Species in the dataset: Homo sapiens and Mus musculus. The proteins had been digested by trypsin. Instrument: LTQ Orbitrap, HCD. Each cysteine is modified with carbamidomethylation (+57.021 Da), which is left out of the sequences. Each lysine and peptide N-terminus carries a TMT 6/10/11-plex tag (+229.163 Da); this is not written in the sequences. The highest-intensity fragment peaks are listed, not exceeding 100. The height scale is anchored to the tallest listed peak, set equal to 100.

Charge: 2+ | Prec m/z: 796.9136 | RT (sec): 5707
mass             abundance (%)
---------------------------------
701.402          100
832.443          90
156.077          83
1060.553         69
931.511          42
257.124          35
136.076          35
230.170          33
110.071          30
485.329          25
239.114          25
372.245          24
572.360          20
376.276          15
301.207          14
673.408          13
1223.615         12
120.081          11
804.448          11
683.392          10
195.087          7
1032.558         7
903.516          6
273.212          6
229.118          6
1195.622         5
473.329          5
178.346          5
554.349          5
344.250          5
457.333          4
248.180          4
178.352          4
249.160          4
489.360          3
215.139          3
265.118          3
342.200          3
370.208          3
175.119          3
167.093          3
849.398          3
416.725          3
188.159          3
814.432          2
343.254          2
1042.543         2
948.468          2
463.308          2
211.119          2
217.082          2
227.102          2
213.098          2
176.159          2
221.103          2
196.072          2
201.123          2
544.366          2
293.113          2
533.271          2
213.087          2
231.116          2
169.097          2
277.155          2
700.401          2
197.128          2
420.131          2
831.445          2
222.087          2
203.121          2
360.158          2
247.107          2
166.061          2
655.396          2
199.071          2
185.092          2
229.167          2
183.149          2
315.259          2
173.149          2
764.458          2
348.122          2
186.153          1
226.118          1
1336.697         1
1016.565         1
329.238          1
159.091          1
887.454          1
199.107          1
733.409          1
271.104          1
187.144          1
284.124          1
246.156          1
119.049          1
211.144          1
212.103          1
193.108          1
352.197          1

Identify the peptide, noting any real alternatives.
  AALSEMVEYITH (high)

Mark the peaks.
y(1) 156.077, y(2) 257.124, y(3) 370.208, y(4) 533.271, b(1) 301.207, b(2) 372.245, b(3) 485.329, b(4) 572.360, b(5) 701.402, b(6) 832.443, b(7) 931.511, b(8) 1060.553, b(9) 1223.615, b(10) 1336.697, y(2)-H2O 239.114, y(3)-H2O 352.197, b(4)-H2O 554.349, b(5)-H2O 683.392, b(6)-H2O 814.432, b(8)-H2O 1042.543, a(1) 273.212, a(2) 344.250, a(3) 457.333, a(4) 544.366, a(5) 673.408, a(6) 804.448, a(7) 903.516, a(8) 1032.558, a(9) 1195.622, internal-IT-CO 187.144, internal-IT-H2O 197.128, internal-SE-H2O 199.071, internal-LS 201.123, internal-MV-CO 203.121, internal-IT 215.139, internal-SE 217.082, internal-VE 229.118, internal-MV 231.116, internal-YI-CO 249.160, internal-EY-CO 265.118, internal-YI 277.155, internal-EY 293.113, internal-SEM 348.122, internal-EMV 360.158, imm H 110.071, imm Y 136.076, cleaved tag 230.170

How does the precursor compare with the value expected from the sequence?
Calculation gives m/z 796.9132, hence an error of +0.5 ppm.

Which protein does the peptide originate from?
Serine/threonine-protein phosphatase 2A 56 kDa regulatory subunit gamma isoform (PPP2R5C, Q13362, Homo sapiens), residues 71 to 82; number of other genes with the same peptide: 1.

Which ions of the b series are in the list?
b1, b2, b3, b4, b5, b6, b7, b8, b9 and b10.